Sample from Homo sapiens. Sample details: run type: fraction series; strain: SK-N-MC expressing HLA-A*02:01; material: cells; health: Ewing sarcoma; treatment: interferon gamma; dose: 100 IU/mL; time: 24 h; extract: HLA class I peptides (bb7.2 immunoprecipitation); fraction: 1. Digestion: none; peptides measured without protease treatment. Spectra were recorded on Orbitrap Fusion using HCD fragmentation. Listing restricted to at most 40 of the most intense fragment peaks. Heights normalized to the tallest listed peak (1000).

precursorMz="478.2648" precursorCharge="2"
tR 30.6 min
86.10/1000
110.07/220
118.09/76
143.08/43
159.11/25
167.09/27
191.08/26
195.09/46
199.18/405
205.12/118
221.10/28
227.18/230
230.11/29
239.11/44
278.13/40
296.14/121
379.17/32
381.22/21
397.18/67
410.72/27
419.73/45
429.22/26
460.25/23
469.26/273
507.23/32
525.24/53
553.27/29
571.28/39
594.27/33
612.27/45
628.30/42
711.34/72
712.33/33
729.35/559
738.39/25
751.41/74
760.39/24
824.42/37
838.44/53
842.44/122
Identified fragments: 118.09 [y1+ +V]; 205.12 [y2+ +S]; 571.28 [y5+ +HTQ]; 628.30 [y6+ +G]; 729.35 [y7+ +T]; 842.44 [y8+ +L]; 227.18 [b2+ +IL]; 751.41 [b7+]; 838.44 [b8+ +S]; 419.73 [b8++]; 553.27 [y5-H2O+]; 711.34 [y7-H2O+]; 712.33 [y7-NH3+]; 824.42 [y8-H2O+]; 410.72 [b8-H2O++]; 199.18 [a2+]; 469.26 [prec-H2O++]; 167.09 [int GH-CO]; 195.09 [int GH]; 221.10 [int HT-H2O]; 230.11 [int TQ]; 239.11 [int HT]; 278.13 [int TGH-H2O]; 296.14 [int TGH]; 397.18 [int TGHT]; 86.10 [immonium L/I]; 110.07 [immonium H]
Peptide: ILTGHTQSV
Match probability: 99%
Chemical formula: C41H70N12O14; Calculated monoisotopic mass: 954.5134 Da; Precursor mass error: +1.7 ppm; Matched intensity: 90%; Protein match: Notchless protein homolog 1 (NLE1, Q9NVX2); Protein's organism: Homo sapiens; Stretches of unproven order: H5-Q7